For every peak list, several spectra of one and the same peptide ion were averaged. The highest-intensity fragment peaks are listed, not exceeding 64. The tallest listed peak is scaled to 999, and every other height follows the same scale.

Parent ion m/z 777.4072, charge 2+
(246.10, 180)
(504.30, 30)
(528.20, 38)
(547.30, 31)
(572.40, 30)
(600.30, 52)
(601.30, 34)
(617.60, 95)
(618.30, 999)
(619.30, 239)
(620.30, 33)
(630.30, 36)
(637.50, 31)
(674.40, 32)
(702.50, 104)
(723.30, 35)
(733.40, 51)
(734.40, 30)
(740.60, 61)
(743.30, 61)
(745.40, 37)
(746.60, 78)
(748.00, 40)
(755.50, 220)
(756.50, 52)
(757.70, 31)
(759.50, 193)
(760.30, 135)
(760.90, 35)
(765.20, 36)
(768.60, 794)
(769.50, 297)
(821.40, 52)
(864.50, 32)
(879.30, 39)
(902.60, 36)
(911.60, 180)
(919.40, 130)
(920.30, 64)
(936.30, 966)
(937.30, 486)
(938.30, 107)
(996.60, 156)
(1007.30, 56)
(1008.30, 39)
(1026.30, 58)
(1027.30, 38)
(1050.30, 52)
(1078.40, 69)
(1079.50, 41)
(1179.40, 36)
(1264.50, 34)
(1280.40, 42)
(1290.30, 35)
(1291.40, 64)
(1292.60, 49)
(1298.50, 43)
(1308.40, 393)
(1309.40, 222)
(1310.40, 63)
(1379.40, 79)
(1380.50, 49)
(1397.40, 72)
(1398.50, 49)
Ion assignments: y2 246.10, y5 547.30, y6 618.30, y6 isotope 619.30, b6 674.40, precursor-H2O 2+ 768.60, b7 821.40, b8-NH3 or y9-H2O 919.40, b8 936.30, y9 937.30, y9 isotope 938.30, b9 1007.30, b9 isotope 1008.30, b10 1078.40, b10 isotope 1079.50, b12-NH3 1291.40, b12-NH3 isotope 1292.60, y12 1298.50, b12 1308.40, b12 isotope 1309.40
Candidate: RVTFLGFDAATEAR, firm
Modified residues: none; From protein: UPF0304 protein YfbU (yfbU, P0A8W8); Position in protein: 89-102

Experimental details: Species of origin: Escherichia coli. Ion dissociation was performed by CID. Fragment m/z values are accurate only to about 0.5.